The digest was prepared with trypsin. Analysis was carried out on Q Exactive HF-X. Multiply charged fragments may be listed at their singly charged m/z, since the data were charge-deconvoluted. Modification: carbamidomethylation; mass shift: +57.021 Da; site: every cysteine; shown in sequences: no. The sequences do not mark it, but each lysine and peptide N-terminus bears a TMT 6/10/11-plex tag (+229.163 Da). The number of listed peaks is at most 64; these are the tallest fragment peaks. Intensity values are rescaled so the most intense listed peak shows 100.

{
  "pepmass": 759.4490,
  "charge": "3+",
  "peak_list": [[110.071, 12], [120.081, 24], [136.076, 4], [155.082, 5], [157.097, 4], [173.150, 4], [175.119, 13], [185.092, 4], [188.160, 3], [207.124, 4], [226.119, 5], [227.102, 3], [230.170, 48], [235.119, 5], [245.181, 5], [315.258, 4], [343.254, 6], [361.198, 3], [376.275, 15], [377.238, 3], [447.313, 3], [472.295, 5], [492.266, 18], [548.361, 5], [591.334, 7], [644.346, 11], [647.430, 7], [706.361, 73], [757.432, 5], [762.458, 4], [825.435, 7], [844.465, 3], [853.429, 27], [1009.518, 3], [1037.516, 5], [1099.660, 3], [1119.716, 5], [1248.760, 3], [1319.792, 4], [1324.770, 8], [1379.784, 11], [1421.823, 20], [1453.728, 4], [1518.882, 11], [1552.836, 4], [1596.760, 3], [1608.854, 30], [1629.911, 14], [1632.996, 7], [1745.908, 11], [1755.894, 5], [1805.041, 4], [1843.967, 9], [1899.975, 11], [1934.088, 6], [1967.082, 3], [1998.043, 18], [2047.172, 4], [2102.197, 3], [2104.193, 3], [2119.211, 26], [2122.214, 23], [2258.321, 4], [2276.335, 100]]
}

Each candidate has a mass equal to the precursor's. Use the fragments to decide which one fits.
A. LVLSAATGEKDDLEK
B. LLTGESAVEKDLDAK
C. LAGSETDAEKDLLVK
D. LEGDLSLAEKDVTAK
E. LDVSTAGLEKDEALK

Choice D, LEGDLSLAEKDVTAK. Matches among the b and y ions: 3 for A, 4 for B, 3 for C, 17 for D and 4 for E.

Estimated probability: 0.99
What each peak is: whole tag = 230.170; a1 = 315.258; b1 = 343.254; y1 = 376.275; y2 = 447.313; b2 = 472.295; y3 = 548.361; b4 = 644.346; y4 = 647.430; b5 = 757.432; y5 = 762.458; b6 = 844.465; y6 = 1119.716; y7 = 1248.760; y8 = 1319.792; b11 = 1629.911; y11 = 1632.996; y13 = 1805.041; y14 = 1934.088; parent = 2276.335